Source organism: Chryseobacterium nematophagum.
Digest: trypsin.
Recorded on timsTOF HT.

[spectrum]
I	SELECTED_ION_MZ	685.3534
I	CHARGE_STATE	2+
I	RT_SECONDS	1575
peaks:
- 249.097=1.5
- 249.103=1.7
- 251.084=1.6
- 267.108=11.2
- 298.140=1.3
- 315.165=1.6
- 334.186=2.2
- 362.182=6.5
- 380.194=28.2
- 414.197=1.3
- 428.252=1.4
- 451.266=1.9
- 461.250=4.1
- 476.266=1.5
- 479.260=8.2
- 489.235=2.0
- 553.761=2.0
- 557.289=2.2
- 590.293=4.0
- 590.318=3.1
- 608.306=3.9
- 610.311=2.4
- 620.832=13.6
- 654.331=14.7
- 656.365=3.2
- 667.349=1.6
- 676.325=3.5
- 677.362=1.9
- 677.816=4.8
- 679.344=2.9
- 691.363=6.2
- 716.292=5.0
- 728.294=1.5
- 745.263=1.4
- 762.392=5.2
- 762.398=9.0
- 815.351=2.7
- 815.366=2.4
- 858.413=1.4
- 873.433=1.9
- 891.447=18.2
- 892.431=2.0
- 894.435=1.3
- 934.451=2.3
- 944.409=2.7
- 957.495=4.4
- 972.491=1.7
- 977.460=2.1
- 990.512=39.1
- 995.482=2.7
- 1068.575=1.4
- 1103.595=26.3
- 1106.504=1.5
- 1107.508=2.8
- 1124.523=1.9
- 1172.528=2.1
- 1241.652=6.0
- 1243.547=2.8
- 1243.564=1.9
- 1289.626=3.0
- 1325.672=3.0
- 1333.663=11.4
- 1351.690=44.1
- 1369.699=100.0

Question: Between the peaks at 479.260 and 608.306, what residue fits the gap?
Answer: They sit 129.046 apart, and that matches glutamate (E) (residue mass 129.043).

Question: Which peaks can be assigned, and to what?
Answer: b2-H2O = 249.097; b2 = 267.108; b3-H2O = 362.182; b3 = 380.194; a4 = 451.266; b4-H2O = 461.250; b4 = 479.260; b9-H2O²⁺ = 489.235; b10-H2O²⁺ = 553.761; b5-H2O = 590.293; y5 = 590.318; b5 = 608.306; y11²⁺ = 620.832; b6 = 679.344; y6 = 691.363; y7 = 762.398; y8-H2O = 873.433; y8 = 891.447; b8 = 894.435; b9-H2O = 977.460; y9 = 990.512; b9 = 995.482; y10 = 1103.595; b10-H2O = 1106.504; b10-NH3 = 1107.508; b10 = 1124.523; precursor = 1369.699

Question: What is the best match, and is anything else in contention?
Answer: EHLVEATNTEVK
How sure: very strong
Probably co-isolated: KADIEVYDM[Oxidation]SGK (2+), giving b3 = 315.165; b4 = 428.252; b6 = 656.365; y6 = 716.292; y7 = 815.366; b8 = 934.451; y8 = 944.409; y11 = 1243.547